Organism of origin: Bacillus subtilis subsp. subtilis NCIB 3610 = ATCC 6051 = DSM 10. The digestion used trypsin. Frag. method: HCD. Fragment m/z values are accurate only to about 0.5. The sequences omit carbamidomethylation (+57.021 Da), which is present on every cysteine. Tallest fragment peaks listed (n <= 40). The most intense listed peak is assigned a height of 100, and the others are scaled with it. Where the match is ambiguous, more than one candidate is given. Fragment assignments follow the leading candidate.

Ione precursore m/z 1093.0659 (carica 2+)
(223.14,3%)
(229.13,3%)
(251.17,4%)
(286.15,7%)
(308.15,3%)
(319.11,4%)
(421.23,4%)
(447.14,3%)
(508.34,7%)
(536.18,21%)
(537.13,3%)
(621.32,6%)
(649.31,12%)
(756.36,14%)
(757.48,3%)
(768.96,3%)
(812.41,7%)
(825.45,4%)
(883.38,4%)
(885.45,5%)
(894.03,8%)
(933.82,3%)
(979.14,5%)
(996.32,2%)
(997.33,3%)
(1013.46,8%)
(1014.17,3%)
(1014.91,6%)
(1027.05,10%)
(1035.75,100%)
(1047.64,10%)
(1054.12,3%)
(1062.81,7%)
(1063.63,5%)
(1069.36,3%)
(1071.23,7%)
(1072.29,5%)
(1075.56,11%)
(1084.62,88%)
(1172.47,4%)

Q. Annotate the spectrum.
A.
319.11 y3 +GSR
447.14 y4 +Q
756.36 y7 +PVL
1013.46 y9 +TR
768.96 y13++
825.45 y14++ +I
894.03 y15++ +H
979.14 y17++ +GL
1035.75 y18++ +L
229.13 b2 +DL
286.15 b3 +G
536.18 b5 +LH
649.31 b6 +I
812.41 b7 +Y
883.38 b8 +A
1172.47 b10 +CE
508.34 a5
621.32 a6
537.13 b5 M+1
757.48 y7 M+1

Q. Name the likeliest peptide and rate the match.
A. DLGLHIYACETRPVLQGSR (99%)

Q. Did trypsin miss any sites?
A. Zero missed sites.

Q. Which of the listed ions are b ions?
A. b2, b3, b5, b6, b7, b8 and b10.